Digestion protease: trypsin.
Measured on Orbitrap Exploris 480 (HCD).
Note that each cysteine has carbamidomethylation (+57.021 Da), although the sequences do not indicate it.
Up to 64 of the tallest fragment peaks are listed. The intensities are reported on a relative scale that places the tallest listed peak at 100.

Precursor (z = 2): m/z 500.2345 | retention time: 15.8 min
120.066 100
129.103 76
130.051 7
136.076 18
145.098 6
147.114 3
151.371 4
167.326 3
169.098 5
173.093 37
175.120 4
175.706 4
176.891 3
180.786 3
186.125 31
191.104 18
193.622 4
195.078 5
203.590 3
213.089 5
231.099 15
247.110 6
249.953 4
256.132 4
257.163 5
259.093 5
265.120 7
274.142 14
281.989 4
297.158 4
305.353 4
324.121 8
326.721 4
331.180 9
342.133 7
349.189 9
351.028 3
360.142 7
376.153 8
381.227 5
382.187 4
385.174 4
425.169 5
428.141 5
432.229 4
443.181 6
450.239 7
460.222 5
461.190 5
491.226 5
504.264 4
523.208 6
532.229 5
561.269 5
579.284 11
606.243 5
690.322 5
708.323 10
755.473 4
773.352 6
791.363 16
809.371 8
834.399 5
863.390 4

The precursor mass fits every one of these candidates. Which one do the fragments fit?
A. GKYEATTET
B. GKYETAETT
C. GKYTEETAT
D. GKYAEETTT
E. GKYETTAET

Choose C, GKYTEETAT.

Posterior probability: 99%
Assignments:
120.066  y1
173.093  y2-H2O
186.125  b2
136.076  immonium Y
191.104  y2
791.363  b7-H2O
231.099  internal-TE
274.142  y3-H2O
579.284  b5
708.323  b6
331.180  b3-H2O
349.189  b3
809.371  b7
265.120  internal-YT
342.133  internal-TEE-H2O
450.239  b4
360.142  internal-TEE
523.208  internal-YTEE
247.110  internal-YT-H2O
169.098  b2-NH3
561.269  b5-H2O
213.089  internal-TE-H2O
461.190  internal-TEET
259.093  internal-EE
532.229  y5-H2O
863.390  b8-NH3
432.229  b4-H2O